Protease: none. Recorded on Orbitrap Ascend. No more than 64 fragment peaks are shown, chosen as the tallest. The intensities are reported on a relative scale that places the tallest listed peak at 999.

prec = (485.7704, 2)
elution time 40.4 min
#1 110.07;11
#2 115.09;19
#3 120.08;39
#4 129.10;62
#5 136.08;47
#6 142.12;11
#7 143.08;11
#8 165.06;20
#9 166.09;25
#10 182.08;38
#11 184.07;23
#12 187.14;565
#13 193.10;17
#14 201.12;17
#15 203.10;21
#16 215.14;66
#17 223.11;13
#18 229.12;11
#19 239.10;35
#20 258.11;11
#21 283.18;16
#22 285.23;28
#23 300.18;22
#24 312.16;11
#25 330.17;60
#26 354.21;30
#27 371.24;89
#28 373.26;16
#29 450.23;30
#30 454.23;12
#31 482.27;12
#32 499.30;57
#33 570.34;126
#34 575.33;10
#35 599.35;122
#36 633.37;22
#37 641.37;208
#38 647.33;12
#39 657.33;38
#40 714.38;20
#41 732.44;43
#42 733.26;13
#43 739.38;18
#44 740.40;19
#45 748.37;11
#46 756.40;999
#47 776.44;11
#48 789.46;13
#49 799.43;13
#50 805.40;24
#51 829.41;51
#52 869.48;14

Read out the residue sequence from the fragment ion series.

Precursor m/z 485.7704, charge 2+, neutral mass 969.526 Da.

The y-ion series, read from the C-terminus, with a start of 19.018 (water plus a proton):
y(n) 371.24: +352.22 = unidentified residues
y(n) 499.30: +128.06 = Q
y(n) 570.34: +71.04 = A
y(n) 641.37: +71.03 = A
y(n) 756.40: +115.03 = D
y(n) 869.48: +113.08 = L/I
Beyond the last y ion, up to the whole peptide (MH+): 101.05 = T

With a proton (1.007) as the starting point, the b ladder from the N-terminus reads:
b2 215.14: +214.13 = maybe L/I + T; order not shown
b3 330.17: +115.03 = D

The steps fix TLDAAQ<gap 352.22>, where a mass stands for residues that they leave open. L = Leu or Ile.

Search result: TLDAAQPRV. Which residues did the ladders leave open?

352.22 Da is PRV, whose residues add up to 352.222.
Total: 969.524 Da calculated, 969.526 Da from the precursor.

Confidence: firm
Fragment assignments: AA-28 internal = 115.09 | AA internal = 143.08 | a2 = 187.14 | LD-28 internal = 201.12 | b2 = 215.14 | LD internal = 229.12 | DAA internal = 258.11 | b3-18 = 312.16 | b3 = 330.17 | y3-17 = 354.21 | y3 = 371.24 | b5-18 = 454.23 | y4-17 = 482.27 | y4 = 499.30 | y5 = 570.34 | y6 = 641.37 | y7-17 = 739.38 | y7 = 756.40 | y8 = 869.48